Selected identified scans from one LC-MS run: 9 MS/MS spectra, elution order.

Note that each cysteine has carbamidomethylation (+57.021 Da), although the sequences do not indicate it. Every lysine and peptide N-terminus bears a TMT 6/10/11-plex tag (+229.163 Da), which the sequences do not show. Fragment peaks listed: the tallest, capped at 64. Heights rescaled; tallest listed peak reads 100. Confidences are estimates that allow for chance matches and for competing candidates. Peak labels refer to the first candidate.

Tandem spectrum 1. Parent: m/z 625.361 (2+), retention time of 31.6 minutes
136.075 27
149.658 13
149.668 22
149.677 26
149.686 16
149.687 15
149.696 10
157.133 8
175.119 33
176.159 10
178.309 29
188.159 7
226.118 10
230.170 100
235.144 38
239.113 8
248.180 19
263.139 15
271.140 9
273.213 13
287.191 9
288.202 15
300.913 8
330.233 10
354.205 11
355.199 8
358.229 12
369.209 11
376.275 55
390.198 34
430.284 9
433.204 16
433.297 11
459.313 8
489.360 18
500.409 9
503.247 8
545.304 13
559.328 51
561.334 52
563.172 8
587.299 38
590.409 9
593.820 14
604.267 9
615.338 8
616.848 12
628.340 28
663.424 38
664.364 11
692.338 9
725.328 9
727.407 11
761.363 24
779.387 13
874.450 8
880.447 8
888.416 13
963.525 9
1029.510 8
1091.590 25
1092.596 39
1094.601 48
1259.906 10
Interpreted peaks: 376.275 [y1 +K]; 489.360 [y2 +L]; 663.424 [y4 +SS]; 963.525 [y7 +AND]; 287.191 [b1 +G]; 358.229 [b2 +A]; 587.299 [b4 +ND]; 761.363 [b6 +SS]; 874.450 [b7 +L]; 330.233 [a2]; 616.848 [prec-NH3 2+]; 230.170 [tag ion]
Matches:
* GANDSSLK	probable, 95%
Bond coverage: 5 of 7
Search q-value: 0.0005
Source protein: Isoamyl acetate-hydrolyzing esterase 1 homolog (Iah1, Q9DB29)
Residues: 87-94
Cleavage: one end was not made by the enzyme

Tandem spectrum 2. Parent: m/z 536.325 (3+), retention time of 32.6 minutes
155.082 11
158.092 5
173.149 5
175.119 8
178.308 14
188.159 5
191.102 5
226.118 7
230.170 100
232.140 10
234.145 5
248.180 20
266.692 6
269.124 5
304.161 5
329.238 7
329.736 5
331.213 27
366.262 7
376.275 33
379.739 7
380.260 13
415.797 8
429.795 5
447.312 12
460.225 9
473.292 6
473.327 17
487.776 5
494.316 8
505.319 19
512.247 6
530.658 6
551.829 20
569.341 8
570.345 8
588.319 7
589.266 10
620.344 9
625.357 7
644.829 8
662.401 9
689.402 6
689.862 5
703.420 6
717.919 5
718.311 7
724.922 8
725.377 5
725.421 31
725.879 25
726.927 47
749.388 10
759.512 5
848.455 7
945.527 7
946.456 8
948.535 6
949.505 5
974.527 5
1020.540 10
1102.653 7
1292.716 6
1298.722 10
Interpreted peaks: 376.275 [y1 +K]; 505.319 [y2 +E]; 620.344 [y3 +D]; 749.388 [y4 +E]; 848.455 [y5 +V]; 949.505 [y6 +T]; 1020.540 [y7 +A]; 329.736 [b2 2+ +KA]; 759.512 [b3 +T]; 380.260 [b3 2+]; 429.795 [b4 2+ +V]; 494.316 [b5 2+ +E]; 1102.653 [b6 +D]; 551.829 [b6 2+]; 230.170 [tag ion]
Matches:
* KATVEDEK	confident, 99%
Bond coverage: 7 of 7
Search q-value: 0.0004
Source protein: Heat shock cognate 71 kDa protein (Hspa8, P63017)
Residues: 550-557
Cleavage: one end was not made by the enzyme

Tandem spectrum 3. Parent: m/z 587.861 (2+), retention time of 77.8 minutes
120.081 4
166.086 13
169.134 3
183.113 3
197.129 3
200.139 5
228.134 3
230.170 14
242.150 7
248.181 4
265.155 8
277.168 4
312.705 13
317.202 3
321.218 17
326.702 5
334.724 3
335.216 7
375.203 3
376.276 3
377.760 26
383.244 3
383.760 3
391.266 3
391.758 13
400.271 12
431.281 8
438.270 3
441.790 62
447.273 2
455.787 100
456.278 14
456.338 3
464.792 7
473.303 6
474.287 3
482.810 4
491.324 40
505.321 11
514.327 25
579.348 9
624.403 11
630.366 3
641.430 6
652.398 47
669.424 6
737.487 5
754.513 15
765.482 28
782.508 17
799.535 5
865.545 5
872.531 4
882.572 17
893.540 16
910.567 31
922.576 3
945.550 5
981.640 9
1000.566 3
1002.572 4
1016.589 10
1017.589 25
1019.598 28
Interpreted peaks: 166.086 [y1 +F]; 265.155 [y2 +V]; 317.202 [b1 +S]; 473.303 [b2 +R]; 669.424 [b4 +PV]; 335.216 [b4 2+]; 782.508 [b5 +L]; 391.758 [b5 2+]; 910.567 [b6 +Q]; 455.787 [b6 2+]; 505.321 [b7 2+ +V]; 375.203 [y3-H2O]; 456.278 [b2-NH3]; 652.398 [b4-NH3]; 326.702 [b4-NH3 2+]; 765.482 [b5-NH3]; 383.244 [b5-NH3 2+]; 893.540 [b6-NH3]; 447.273 [b6-NH3 2+]; 641.430 [a4]; 754.513 [a5]; 882.572 [a6]; 579.348 [prec-NH3 2+]; 169.134 [PV-CO internal]; 197.129 [PV internal]; 200.139 [QV-CO internal]; 228.134 [QV internal]; 242.150 [LQ internal]; 438.270 [PVLQ internal]; 120.081 [Imm-F]; 230.170 [tag ion]
Matches:
* SRPVLQVF	confident, 98%
Bond coverage: 6 of 7
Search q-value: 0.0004
Source protein: Long-chain-fatty-acid--CoA ligase 5 (Acsl5, Q8JZR0)
Residues: 565-572
Cleavage: one end was not made by the enzyme

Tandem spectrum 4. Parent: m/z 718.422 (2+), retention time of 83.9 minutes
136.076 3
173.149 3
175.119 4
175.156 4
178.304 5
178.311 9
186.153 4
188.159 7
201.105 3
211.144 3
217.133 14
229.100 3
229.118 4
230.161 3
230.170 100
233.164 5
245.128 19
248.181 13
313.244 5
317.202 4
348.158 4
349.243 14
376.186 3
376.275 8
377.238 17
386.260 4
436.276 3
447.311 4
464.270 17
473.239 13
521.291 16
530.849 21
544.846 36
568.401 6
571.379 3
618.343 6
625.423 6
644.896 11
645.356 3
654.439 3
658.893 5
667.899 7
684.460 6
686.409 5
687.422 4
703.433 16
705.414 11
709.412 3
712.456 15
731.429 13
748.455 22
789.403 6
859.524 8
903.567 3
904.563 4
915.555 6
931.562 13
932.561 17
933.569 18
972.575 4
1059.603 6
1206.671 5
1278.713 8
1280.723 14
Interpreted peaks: 348.158 [y3 +PMT]; 705.414 [y4 +K]; 915.555 [y6 +PL]; 972.575 [y7 +G]; 1059.603 [y8 +S]; 377.238 [b1 +F]; 464.270 [b2 +S]; 521.291 [b3 +G]; 618.343 [b4 +P]; 731.429 [b5 +L]; 544.846 [b6 2+ +K]; 658.893 [b8 2+ +PM]; 349.243 [a1]; 436.276 [a2]; 703.433 [a5]; 709.412 [prec-H2O 2+]; 568.401 [PLK internal]; 625.423 [GPLK internal]; 230.170 [tag ion]
Matches:
* FSGPLKPMT	confident, 99%
Bond coverage: 7 of 8
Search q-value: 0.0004
Source protein: Cadherin-17 (Cdh17, Q9R100)
Residues: 26-34
Cleavage: one end was not made by the enzyme

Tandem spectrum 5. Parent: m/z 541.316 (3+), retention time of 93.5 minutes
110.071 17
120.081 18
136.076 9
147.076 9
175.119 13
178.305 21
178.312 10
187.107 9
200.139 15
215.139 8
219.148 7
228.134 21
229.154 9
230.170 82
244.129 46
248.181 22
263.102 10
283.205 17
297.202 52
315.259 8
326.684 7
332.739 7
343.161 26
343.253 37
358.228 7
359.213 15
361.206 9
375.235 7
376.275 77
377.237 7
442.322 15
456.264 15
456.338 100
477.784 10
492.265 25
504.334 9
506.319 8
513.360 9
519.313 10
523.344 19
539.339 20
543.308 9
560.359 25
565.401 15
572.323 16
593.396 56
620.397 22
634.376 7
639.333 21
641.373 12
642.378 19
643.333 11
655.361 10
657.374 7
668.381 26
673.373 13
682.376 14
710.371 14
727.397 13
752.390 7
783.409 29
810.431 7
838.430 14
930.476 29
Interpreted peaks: 376.275 [y1 +K]; 539.339 [y2 +Y]; 668.381 [y3 +E]; 783.409 [y4 +D]; 930.476 [y5 +F]; 343.253 [b1 +L]; 456.338 [b2 +L]; 593.396 [b3 +H]; 297.202 [b3 2+]; 477.784 [b6 2+ +VFD]; 315.259 [a1]; 565.401 [a3]; 263.102 [FD internal]; 110.071 [Imm-H]; 120.081 [Imm-F]; 136.076 [Imm-Y]; 230.170 [tag ion]
Matches:
* LLHVFDEYK	confident, 99%
Bond coverage: 8 of 8
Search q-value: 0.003
Source protein: Annexin A4 (Anxa4, P97429)
Residues: 205-213
Cleavage: one end was not made by the enzyme

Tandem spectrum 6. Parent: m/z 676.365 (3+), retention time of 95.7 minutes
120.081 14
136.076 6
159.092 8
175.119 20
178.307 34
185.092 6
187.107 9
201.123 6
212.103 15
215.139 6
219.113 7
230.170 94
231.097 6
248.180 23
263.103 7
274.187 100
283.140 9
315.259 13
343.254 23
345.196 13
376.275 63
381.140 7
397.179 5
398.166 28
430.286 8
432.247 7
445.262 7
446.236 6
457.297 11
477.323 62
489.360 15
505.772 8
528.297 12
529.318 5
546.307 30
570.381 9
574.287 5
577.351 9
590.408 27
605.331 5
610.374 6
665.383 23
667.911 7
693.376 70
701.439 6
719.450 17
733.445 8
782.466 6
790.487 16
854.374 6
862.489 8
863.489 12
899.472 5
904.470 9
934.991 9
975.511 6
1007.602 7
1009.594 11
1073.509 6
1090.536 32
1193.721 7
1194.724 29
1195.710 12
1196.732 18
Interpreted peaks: 376.275 [y1 +K]; 477.323 [y2 +T]; 590.408 [y3 +I]; 719.450 [y4 +E]; 790.487 [y5 +A]; 445.262 [b2 +SQ]; 546.307 [b3 +T]; 693.376 [b4 +F]; 904.470 [b6 +PN]; 975.511 [b7 +A]; 1090.536 [b8 +D]; 701.439 [y4-H2O]; 528.297 [b3-H2O]; 1073.509 [b8-NH3]; 665.383 [a4]; 283.140 [PNA internal]; 398.166 [PNAD internal]; 120.081 [Imm-F]; 230.170 [tag ion]
Matches:
* SQTFPNADFAEITK	confident, 99%
Bond coverage: 11 of 13
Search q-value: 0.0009
Source protein: Albumin (Alb, P07724)
Residues: 244-257
Cleavage: one end was not made by the enzyme

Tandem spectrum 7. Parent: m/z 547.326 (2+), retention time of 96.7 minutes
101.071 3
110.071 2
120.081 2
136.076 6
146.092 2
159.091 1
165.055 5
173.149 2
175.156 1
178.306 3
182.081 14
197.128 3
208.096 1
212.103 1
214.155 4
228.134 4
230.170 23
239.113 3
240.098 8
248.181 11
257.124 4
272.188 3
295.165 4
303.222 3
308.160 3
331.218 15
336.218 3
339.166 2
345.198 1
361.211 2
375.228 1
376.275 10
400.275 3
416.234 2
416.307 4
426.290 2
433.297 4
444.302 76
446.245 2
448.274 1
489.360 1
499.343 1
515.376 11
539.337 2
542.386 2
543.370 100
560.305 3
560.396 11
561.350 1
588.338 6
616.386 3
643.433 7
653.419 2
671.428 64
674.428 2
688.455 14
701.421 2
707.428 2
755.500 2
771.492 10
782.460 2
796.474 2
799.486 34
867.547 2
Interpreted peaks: 182.081 [y1 +Y]; 295.165 [y2 +L]; 331.218 [b1 +T]; 444.302 [b2 +L]; 543.370 [b3 +V]; 671.428 [b4 +Q]; 799.486 [b5 +Q]; 426.290 [b2-H2O]; 653.419 [b4-H2O]; 782.460 [b5-NH3]; 303.222 [a1]; 416.307 [a2]; 515.376 [a3]; 643.433 [a4]; 771.492 [a5]; 228.134 [VQ internal]; 257.124 [QQ internal]; 101.071 [Imm-Q]; 136.076 [Imm-Y]; 230.170 [tag ion]
Matches:
* TLVQQLY	confident, 99%
Bond coverage: 6 of 6
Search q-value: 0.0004
Source protein: Calcium uniporter protein, mitochondrial (Mcu, Q3UMR5)
Residues: 180-186
Cleavage: one end was not made by the enzyme

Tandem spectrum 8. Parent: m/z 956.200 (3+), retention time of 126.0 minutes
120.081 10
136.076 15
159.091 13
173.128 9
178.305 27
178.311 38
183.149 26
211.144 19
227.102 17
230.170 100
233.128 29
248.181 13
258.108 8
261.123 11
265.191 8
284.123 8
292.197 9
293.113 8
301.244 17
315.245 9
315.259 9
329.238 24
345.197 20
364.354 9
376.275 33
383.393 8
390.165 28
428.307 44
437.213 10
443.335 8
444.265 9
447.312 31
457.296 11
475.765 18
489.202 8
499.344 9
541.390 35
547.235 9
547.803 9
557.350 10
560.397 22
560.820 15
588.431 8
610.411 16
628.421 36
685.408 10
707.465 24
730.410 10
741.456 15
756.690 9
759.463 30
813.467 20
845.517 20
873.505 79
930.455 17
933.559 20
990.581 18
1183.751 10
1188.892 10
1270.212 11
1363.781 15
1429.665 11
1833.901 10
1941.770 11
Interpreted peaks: 376.275 [y1 +K]; 447.312 [y2 +A]; 560.397 [y3 +I]; 707.465 [y4 +F]; 933.559 [y6 +PE]; 990.581 [y7 +G]; 1363.781 [y10 +PIY]; 329.238 [b1 +V]; 428.307 [b2 +V]; 541.390 [b3 +I]; 628.421 [b4 +S]; 759.463 [b5 +M]; 873.505 [b6 +N]; 610.411 [b4-H2O]; 741.456 [b5-H2O]; 301.244 [a1]; 183.149 [LP-CO internal]; 211.144 [LP internal]; 227.102 [PE internal]; 233.128 [PY-CO internal]; 258.108 [EQ internal]; 261.123 [PY internal]; 284.123 [GPE internal]; 293.113 [YE internal]; 390.165 [PYE internal]; 120.081 [Imm-F]; 136.076 [Imm-Y]; 230.170 [tag ion]
Matches:
* VVISMNPYEQLPIYGPEFIAK	confident, 99%
Bond coverage: 13 of 20
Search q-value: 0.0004
Source protein: Unconventional myosin-Ia (Myo1a, O88329)
Residues: 44-64
Cleavage: one end was not made by the enzyme

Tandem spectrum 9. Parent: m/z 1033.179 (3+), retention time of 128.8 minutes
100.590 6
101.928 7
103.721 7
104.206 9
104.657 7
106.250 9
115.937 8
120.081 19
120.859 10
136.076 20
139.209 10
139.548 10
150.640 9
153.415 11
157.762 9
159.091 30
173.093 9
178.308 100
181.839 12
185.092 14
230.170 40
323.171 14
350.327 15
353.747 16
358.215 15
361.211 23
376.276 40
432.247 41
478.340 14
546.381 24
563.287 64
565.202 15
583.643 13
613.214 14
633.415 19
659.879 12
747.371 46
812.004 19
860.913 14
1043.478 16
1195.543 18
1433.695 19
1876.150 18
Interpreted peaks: 376.276 [y1 +K]; 546.381 [y3 +GI]; 633.415 [y4 +S]; 1433.695 [y11]; 361.211 [b1 +M]; 432.247 [b2 +A]; 563.287 [b3 +M]; 747.371 [b5 +PS]; 1195.543 [b8 +WFD]; 185.092 [PS internal]; 120.081 [Imm-F]; 159.091 [Imm-W]; 230.170 [tag ion]
Matches:
* MAMPSWFDIVGLSPDSQEDESGIK	probable, 90%
Bond coverage: 9 of 23
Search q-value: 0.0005
Source protein: Acyl-protein thioesterase 1 (Lypla1, P97823)
Residues: 67-90
Cleavage: one end was not made by the enzyme

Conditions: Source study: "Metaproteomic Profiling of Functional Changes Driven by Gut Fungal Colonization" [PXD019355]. The sample was obtained from Mus musculus. Digestion was done with trypsin. Fragmentation: HCD; instrument: Orbitrap Fusion Lumos.